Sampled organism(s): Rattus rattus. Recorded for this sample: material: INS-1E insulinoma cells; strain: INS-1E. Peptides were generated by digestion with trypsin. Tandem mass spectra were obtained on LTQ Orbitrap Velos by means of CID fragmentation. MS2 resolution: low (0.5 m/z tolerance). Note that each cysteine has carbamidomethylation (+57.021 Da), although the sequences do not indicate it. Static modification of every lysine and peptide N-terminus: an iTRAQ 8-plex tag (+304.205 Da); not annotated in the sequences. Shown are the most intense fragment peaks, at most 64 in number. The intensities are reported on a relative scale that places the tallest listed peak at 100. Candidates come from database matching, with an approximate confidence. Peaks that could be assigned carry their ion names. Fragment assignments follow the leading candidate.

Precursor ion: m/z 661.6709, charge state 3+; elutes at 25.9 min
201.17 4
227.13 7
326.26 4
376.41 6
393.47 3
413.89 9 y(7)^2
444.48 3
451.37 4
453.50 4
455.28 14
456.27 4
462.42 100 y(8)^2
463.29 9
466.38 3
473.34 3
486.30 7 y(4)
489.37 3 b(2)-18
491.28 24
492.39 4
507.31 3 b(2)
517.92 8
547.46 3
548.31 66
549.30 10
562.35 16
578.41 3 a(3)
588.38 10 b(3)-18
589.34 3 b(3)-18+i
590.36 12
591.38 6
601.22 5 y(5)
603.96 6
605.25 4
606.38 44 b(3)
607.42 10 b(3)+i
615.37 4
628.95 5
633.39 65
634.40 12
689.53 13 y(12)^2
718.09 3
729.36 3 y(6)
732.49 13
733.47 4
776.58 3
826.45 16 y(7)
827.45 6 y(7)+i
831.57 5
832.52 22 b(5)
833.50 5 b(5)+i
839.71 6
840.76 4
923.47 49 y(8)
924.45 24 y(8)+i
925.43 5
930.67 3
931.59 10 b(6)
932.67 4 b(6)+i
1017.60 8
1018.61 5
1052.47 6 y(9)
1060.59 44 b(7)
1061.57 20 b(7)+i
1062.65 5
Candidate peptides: {"TTVPEVEPPQDSHSR": "confident, 99%"}
Molecular formula: C77[13C]7H135N24[15N]O30
Calculated monoisotopic mass: 1982.0012 Da
Observed mass: 1981.991 Da